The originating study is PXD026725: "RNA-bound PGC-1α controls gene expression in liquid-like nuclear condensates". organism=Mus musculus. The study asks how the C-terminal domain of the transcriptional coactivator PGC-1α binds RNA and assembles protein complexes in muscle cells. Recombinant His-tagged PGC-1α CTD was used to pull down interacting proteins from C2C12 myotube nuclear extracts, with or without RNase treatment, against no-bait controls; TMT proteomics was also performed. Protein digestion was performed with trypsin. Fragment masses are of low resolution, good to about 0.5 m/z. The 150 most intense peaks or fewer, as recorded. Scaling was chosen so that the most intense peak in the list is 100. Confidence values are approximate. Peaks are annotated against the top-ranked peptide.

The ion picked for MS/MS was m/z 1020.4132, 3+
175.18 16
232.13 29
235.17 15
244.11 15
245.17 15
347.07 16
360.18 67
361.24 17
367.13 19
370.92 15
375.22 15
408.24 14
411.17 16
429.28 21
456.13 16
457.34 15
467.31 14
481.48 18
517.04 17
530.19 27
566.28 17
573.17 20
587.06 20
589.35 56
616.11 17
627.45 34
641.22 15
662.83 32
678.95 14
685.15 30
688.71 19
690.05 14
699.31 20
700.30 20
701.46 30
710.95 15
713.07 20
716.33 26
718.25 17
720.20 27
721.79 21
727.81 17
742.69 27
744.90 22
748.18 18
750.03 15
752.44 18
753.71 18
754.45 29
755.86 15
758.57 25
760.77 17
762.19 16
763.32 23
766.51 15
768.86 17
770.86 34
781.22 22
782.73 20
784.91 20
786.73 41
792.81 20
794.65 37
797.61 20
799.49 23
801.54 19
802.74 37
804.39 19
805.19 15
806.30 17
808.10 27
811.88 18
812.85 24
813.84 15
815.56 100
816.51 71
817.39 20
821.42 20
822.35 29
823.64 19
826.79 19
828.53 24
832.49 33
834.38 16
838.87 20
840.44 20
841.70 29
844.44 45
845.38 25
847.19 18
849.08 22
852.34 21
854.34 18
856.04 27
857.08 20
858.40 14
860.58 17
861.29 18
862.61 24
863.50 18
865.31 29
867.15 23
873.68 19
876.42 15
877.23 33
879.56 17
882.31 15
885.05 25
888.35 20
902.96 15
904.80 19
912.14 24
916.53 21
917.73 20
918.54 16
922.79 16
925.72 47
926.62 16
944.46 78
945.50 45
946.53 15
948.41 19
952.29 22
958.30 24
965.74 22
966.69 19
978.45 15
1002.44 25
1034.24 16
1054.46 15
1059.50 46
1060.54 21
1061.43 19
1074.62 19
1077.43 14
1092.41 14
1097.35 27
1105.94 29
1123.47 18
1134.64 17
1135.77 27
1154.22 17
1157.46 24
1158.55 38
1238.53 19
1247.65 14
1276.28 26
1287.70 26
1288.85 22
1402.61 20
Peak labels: y(1) = 175.18; y(3) = 360.18; y(6) = 589.35; y(8) = 815.56; y(9) = 944.46; y(10) = 1059.50; y(11) = 1158.55; y(13) = 1402.61; y(20)(2+) = 1034.24; b(14) = 1238.53; y(2) or b(3) = 232.13; y(3) iso1 = 361.24; y(9) iso1 = 945.50; y(10) iso1 = 1060.54
Matches:
1) GSSSGATQDSDSSATC[+57.0215]SADEVDEPEGGDKGR - 90%
Modified residues: carbamidomethylation on C16
Chemical formula: C115H183N37O59S
Mass error: +0.0 ppm
Bond coverage: 10 of 30
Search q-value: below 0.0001
Precursor neutral mass: 3058.218 Da